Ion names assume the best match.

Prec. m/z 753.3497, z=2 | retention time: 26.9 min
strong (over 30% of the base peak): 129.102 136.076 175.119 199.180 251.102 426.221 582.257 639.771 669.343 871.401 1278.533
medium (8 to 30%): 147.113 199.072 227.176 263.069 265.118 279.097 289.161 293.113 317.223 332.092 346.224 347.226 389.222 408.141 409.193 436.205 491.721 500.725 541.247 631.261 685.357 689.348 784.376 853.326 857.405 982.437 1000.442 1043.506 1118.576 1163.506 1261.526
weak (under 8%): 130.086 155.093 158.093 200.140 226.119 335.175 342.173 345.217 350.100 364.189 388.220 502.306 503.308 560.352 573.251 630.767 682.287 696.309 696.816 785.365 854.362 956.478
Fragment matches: 136.076: Imm-Y, 158.093: y1-17, 175.119: y1, 199.180: a2, 227.176: b2, 251.102: internal DY-28, 265.118: internal YE-28, 279.097: internal DY, 289.161: y2, 293.113: internal YE, 408.141: internal DYE, 409.193: y3-17, 426.221: y3, 436.205: y7^2+, 491.721: y8-18^2+, 500.725: y8^2+, 541.247: y4, 573.251: y9-18^2+, 582.257: y9^2+, 630.767: y10-18^2+, 631.261: y10-17^2+, 639.771: y10^2+, 669.343: y5, 696.309: y11^2+, 696.816: y11^2+ 13C, 784.376: y6, 871.401: y7, 982.437: y8-18, 1000.442: y8, 1163.506: y9, 1278.533: y10
Best candidate: LLDYESDKDHNR selected as M+1 90%
Formula: C63H97N19O24
Calculated monoisotopic mass: 1503.6954 Da
Share of listed intensity explained: 70%
Bond coverage: 11 of 11
Neutral mass: 1504.685 Da (M+1 peak)
Stretches of unproven order: none

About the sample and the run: Species: Treponema denticola ATCC 35405. Digest: trypsin. Instrument used: Q Exactive.